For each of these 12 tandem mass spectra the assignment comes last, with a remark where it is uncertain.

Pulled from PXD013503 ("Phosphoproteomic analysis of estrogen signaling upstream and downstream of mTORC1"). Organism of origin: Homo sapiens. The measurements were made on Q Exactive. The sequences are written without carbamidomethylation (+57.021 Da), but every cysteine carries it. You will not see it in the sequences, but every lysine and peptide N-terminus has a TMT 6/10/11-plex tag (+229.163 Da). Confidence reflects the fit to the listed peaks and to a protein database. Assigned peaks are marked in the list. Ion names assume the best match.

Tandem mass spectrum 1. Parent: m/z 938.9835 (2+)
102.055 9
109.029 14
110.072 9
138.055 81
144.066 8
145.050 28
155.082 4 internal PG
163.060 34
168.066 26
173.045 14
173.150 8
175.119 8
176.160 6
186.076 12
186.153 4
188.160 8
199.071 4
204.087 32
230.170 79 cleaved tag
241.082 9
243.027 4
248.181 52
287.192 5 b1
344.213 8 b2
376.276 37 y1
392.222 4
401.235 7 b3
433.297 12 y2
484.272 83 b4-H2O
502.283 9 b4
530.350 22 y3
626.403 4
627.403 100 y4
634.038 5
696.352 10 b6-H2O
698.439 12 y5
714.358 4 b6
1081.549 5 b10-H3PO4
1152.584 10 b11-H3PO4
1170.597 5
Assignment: GGGTPDANS(ph)LAPPGK
P(correct): 75%
Other possibilities: GGGT(ph)PDANSLAPPGK, probability 25%

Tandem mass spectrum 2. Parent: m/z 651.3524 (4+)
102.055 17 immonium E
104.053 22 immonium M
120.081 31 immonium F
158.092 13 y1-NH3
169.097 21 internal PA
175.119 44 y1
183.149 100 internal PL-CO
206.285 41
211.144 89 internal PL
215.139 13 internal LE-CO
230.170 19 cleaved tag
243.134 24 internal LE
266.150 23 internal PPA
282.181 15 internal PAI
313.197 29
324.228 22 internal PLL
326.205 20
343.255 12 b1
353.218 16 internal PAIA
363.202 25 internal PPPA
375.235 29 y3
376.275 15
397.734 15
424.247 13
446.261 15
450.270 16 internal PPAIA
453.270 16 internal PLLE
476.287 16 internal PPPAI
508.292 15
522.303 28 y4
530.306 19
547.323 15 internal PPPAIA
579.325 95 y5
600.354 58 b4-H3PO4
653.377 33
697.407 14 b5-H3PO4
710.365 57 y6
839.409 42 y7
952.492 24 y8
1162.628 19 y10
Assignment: LSTS(ph)PPPPAIAVPLLEMGFSLR
P(correct): 50%
Other possibilities: LS(ph)TSPPPPAIAVPLLEMGFSLR, probability 25%; LST(ph)SPPPPAIAVPLLEMGFSLR, probability 20%

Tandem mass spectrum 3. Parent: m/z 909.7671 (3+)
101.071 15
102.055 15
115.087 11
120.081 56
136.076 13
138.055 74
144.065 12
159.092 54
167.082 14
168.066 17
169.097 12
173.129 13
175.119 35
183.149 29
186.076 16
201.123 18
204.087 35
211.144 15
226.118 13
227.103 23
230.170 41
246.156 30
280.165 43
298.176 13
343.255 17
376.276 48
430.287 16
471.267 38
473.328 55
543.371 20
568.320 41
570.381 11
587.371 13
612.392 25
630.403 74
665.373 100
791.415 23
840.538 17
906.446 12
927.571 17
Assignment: unknown

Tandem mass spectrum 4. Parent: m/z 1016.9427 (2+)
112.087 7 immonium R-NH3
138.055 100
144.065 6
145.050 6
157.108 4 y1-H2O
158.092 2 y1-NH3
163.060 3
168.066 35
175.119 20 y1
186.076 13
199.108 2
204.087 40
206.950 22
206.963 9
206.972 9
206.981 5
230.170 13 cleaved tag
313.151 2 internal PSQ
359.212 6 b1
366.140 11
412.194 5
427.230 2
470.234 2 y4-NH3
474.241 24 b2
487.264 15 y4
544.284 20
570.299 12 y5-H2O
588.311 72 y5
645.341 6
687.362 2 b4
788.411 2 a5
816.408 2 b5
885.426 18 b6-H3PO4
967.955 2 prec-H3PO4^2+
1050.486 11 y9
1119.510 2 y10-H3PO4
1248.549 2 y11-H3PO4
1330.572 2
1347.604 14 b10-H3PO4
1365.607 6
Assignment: EDGRES(ph)PSYDTPSQR
P(correct): 98%
Chemical formula: C77[13C]4H127N23[15N]O35P

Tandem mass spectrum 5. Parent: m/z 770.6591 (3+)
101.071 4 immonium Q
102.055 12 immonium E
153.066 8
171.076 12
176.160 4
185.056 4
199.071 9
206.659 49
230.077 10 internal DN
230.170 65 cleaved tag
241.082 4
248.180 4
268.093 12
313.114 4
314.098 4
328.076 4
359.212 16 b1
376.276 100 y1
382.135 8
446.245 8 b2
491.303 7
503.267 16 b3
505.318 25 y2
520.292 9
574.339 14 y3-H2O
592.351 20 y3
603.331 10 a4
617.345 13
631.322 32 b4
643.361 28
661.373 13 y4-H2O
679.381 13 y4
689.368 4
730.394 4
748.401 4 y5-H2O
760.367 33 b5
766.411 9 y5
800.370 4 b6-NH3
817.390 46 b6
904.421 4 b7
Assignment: ESGQEGST(ph)DNDDSSSEK
P(correct): 75%
Other possibilities: ESGQEGSTDNDDS(ph)SSEK, probability 10%; ESGQEGS(ph)TDNDDSSSEK, probability 5%

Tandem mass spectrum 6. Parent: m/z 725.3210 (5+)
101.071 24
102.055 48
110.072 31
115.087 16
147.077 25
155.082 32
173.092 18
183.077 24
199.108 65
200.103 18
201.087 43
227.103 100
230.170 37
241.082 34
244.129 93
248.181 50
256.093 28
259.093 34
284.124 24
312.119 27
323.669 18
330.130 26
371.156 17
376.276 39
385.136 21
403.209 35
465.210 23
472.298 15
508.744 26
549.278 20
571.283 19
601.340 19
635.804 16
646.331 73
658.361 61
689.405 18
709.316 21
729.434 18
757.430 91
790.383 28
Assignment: no peptide assigned

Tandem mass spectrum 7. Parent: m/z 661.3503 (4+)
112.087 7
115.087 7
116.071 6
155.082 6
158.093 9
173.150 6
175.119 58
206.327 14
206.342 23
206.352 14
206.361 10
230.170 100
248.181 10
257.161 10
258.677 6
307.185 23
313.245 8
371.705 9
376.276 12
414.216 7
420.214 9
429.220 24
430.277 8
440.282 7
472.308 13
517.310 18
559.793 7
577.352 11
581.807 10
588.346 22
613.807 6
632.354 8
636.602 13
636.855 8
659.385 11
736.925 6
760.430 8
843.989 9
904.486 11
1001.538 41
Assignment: no peptide assigned

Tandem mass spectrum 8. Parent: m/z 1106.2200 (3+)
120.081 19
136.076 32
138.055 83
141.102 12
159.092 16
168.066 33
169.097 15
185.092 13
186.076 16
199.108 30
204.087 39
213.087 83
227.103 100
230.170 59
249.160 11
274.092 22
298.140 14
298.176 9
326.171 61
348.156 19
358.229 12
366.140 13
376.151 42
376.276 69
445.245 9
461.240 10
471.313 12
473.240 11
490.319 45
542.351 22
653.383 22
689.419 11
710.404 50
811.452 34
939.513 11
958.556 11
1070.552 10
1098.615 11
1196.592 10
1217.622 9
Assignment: unknown

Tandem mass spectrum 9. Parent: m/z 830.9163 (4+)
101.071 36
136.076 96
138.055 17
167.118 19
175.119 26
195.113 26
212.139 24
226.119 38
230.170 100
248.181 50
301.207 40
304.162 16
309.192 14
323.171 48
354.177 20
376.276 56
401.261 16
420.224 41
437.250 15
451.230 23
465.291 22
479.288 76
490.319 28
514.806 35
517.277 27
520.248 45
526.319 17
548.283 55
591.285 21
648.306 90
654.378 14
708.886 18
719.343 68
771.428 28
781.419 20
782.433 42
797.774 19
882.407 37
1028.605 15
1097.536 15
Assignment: no peptide assigned

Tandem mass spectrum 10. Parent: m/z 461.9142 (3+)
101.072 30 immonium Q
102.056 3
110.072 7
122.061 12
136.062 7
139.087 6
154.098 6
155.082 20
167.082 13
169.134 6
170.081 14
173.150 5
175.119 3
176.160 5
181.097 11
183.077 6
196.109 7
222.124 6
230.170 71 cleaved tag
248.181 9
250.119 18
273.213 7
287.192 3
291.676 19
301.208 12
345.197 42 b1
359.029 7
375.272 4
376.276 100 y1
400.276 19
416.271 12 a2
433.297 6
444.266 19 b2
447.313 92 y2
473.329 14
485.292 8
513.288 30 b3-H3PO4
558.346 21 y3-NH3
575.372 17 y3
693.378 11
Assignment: DVS(ph)PTQAK
P(correct): 98%
Chemical formula: C51[13C]8H101N12[15N]2O21P

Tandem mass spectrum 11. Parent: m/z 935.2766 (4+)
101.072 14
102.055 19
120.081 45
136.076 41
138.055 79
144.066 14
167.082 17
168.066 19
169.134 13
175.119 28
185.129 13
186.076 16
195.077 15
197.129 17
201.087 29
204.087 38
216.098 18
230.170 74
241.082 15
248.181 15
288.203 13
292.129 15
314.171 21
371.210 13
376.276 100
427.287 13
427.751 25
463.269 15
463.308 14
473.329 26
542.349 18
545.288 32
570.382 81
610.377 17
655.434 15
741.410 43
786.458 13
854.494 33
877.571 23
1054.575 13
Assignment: not identified

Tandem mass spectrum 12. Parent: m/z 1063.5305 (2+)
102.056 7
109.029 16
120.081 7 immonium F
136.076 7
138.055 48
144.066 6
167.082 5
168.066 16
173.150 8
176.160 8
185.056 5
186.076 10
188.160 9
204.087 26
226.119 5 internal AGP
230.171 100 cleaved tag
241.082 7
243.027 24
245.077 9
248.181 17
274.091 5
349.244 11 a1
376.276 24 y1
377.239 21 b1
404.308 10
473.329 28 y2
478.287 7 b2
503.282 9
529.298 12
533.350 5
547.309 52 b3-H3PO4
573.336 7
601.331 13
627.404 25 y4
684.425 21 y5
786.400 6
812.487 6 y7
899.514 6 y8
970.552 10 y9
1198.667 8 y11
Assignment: FTS(ph)PADLDASGAGPGPK
P(correct): 99%
Chemical formula: C85[13C]8H147N20[15N]2O32P